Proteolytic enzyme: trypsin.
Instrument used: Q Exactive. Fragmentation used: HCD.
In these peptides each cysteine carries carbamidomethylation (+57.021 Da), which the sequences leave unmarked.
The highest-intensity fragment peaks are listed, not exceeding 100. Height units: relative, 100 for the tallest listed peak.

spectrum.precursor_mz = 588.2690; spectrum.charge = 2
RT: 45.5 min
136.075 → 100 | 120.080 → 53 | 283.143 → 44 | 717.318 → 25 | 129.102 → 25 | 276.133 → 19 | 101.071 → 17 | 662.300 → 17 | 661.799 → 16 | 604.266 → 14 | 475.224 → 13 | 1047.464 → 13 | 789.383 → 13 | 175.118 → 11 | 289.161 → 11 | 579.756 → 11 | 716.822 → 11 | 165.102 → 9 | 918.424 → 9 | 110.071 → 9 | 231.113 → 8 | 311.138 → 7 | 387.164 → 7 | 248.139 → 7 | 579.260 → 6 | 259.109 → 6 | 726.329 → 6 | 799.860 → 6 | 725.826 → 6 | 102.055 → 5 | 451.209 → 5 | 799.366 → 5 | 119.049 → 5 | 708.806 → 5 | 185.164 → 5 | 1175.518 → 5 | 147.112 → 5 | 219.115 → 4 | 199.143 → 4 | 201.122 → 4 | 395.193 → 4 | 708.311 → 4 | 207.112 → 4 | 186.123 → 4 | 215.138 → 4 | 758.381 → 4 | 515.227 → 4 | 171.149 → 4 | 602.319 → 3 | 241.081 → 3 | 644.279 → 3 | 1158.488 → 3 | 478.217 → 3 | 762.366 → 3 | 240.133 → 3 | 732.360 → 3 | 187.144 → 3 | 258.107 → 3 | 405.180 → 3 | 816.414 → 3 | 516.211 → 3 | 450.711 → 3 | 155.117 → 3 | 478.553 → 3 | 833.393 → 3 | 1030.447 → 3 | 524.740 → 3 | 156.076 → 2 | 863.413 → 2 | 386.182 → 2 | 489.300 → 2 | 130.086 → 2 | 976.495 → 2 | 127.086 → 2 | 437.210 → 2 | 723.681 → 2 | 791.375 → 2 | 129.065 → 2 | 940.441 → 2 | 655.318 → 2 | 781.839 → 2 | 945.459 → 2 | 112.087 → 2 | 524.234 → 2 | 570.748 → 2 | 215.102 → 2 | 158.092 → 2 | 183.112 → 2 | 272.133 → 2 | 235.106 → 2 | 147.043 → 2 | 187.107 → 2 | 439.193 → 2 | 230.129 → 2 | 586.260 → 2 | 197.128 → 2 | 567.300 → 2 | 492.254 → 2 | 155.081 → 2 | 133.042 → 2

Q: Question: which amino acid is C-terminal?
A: The residue is arginine (R).

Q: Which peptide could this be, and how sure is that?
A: QEEGKEGENR
Confidence: 0.99

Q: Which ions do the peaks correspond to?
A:
a1	101.07
imm. E	102.06
imm. R-NH3	112.09
y1-NH3	158.09
y1	175.12
b2-NH3	241.08
b2	258.11
y2-NH3	272.13
y2	289.16
y7 2+	395.19
y8-H2O 2+	450.71
y4	475.22
y9-H2O 2+	515.23
y9 2+	524.23
y9 2+ 13C	524.74
p-H2O 2+	579.26
p-NH3 2+	579.76
y5-H2O	586.26
y5	604.27
y6	732.36
y7	789.38
y8	918.42
y9-NH3	1030.45
y9	1047.46
p	1175.52

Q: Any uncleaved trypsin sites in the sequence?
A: 1 (after K5).

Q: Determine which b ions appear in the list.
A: b2.